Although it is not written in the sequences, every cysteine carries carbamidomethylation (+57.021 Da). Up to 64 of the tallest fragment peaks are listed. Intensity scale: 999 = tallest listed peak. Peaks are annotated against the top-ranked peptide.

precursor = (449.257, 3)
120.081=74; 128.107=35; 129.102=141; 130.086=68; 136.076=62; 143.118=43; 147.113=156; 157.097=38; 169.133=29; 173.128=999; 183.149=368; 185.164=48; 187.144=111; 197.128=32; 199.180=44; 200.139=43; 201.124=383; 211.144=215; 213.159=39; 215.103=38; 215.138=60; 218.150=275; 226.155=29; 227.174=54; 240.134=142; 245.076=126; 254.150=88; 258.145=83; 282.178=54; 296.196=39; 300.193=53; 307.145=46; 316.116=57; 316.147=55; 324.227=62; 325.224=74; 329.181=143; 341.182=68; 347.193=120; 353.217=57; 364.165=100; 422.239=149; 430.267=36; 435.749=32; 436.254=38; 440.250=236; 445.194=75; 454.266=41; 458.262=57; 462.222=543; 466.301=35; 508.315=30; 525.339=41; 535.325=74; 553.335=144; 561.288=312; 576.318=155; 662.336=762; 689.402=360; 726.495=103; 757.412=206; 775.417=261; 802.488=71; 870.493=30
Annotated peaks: 147.113 -> y1 +K, 218.150 -> y2 +A, 347.193 -> y3 +E, 462.222 -> y4 +D, 561.288 -> y5 +V, 662.336 -> y6 +T, 775.417 -> y7 +L, 201.124 -> b2 +SL, 300.193 -> b3 +V, 458.262 -> b5 +GT, 129.102 -> y1-H2O, 130.086 -> y1-NH3, 200.139 -> y2-H2O, 329.181 -> y3-H2O, 445.194 -> y4-NH3, 757.412 -> y7-H2O, 870.493 -> y8-H2O, 435.749 -> y8-H2O 2+, 282.178 -> b3-H2O, 440.250 -> b5-H2O, 553.335 -> b6-H2O, 173.128 -> a2, 430.267 -> a5, 157.097 -> int. VG, 185.164 -> int. LV-CO, 187.144 -> int. TI-CO, 197.128 -> int. TI-H2O, 199.180 -> int. IL-CO, 213.159 -> int. LV, 215.103 -> int. VD, 215.138 -> int. TI, 227.174 -> int. IL, 240.134 -> int. VGT-H2O, 245.076 -> int. DE, 258.145 -> int. VGT, 316.116 -> int. DEA
Putative peptide: SLVGTILTVDEAK
Conf.: firm
Not ruled out: none found
Modified residues: none
Chemical formula: C59H104N14O21
Monoisotopic mass: 1344.7500 Da
Matched intensity: 70%
Bonds covered: 10 of 12
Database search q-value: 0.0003
Measured neutral mass: 1344.749 Da
Order not fixed by the main ion series: S1-L2, G4-T5

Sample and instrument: The sample analysed here came from Sordaria macrospora. Experimental condition: material: mycelium; medium: biomalt maize medium (BMM), liquid; time: 3 days growth; extract: anti-TagRFP-T pulldown, in-gel tryptic digest. The enzyme used for digestion was trypsin. The mass spectrometer used for acquisition was Q Exactive HF. Charge deconvolution was applied to those fragments whose charge was readable.